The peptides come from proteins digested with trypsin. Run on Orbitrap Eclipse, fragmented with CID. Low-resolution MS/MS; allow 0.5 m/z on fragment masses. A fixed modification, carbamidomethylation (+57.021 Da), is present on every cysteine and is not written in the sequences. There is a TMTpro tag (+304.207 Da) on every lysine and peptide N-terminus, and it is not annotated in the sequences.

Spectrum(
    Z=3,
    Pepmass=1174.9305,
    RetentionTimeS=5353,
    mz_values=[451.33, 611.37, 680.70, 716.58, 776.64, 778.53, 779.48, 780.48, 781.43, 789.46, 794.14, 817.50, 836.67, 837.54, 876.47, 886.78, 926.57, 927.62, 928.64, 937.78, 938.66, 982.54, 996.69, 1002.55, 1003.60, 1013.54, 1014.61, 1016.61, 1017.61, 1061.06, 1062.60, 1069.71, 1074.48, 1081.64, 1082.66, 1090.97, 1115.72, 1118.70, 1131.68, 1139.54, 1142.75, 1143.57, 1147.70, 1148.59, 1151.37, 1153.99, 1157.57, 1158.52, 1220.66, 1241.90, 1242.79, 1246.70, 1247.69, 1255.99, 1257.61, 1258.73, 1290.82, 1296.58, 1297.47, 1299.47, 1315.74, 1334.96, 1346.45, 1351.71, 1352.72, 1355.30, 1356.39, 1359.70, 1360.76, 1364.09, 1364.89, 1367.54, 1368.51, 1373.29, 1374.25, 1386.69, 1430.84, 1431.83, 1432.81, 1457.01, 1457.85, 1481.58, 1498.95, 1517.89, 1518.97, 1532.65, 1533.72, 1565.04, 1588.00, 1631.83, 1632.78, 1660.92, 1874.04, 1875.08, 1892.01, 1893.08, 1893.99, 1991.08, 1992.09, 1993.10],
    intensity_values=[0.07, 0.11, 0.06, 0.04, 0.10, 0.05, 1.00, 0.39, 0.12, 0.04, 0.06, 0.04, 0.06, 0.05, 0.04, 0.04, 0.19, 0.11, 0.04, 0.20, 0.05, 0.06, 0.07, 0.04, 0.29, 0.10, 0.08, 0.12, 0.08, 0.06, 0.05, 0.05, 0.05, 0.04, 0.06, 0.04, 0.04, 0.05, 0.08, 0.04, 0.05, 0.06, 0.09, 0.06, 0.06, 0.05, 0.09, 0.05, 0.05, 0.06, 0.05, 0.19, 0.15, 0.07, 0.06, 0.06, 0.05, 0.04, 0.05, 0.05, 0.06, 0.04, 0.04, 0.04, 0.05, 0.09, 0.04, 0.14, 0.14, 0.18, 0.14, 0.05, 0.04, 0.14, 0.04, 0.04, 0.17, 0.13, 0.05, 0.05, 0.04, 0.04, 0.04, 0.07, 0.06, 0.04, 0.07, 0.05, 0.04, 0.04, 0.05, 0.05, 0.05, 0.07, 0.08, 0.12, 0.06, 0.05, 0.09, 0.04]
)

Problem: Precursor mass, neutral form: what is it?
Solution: First m/z − 1.00728, then × 3: 3521.770 Da.

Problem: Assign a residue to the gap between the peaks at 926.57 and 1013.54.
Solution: For a gap of 86.97, the match is serine (S), with residue mass 87.03.

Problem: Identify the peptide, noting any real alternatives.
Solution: QQDLNIMVLASSSTVVM[Oxidation]QDESFPACK
Probability: 99%

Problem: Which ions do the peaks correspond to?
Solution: 451.33 [y1], 611.37 [y2], 779.48 [y4], 780.48 [y4 isotope], 789.46 [b4], 926.57 [y5], 927.62 [y5 isotope], 937.78 [b15-H2O 2+], 1003.60 [y15 2+], 1013.54 [y6], 1014.61 [y6 isotope], 1016.61 [b6], 1017.61 [b6 isotope], 1069.71 [b17 2+], 1082.66 [y17 2+], 1142.75 [y7], 1147.70 [b7], 1148.59 [b7 isotope], 1246.70 [b8], 1247.69 [b8 isotope], 1257.61 [y8], 1258.73 [y8 isotope], 1359.70 [b9], 1360.76 [b9 isotope], 1430.84 [b10], 1431.83 [b10 isotope], 1517.89 [b11], 1518.97 [b11 isotope], 1532.65 [y10], 1631.83 [y11], 1632.78 [y11 isotope], 1874.04 [b15-H2O], 1892.01 [b15], 1991.08 [b16]

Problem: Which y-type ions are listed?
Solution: y1, y2, y4, y5, y6, y7, y8, y10, y11, y15 and y17.

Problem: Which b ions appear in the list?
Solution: b4, b6, b7, b8, b9, b10, b11, b15, b16 and b17.